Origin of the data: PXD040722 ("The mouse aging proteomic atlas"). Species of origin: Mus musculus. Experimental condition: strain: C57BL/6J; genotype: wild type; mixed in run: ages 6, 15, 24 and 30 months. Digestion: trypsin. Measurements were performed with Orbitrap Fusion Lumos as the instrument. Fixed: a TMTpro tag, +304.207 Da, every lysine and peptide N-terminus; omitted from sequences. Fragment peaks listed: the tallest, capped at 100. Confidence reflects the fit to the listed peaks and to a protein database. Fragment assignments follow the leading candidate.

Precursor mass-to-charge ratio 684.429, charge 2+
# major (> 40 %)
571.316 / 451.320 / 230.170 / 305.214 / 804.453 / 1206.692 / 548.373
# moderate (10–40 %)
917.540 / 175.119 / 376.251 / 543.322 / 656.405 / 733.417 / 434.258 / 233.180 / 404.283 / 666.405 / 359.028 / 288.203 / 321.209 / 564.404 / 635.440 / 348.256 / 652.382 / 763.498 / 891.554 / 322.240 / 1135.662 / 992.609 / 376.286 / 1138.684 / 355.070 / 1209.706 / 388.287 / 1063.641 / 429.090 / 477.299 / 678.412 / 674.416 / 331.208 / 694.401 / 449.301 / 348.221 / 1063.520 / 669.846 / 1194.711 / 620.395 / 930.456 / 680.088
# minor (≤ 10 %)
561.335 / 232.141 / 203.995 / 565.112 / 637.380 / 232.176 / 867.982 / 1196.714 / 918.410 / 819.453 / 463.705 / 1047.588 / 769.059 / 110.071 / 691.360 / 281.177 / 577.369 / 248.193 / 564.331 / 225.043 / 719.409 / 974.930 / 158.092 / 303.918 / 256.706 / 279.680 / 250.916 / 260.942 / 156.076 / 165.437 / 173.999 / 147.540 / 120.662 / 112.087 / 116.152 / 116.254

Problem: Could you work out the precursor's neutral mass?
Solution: Multiplying (m/z − 1.00728) by 2 gives a neutral mass of 1366.843 Da.

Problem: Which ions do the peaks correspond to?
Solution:
y1	451.320
y2	564.404
y3	635.440
y4	763.498
y5	891.554
y6	992.609
b1	376.251
b2	477.299
b4	733.417
b5	804.453
b6	917.540
a1	348.256
a2	449.301
intact tag	305.214

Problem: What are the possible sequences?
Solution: ATQQAIK
ID confidence: 99%

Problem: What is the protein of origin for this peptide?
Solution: Cilia- and flagella-associated protein 77 (Cfap77, A0A087WRI3), residues 197 to 203.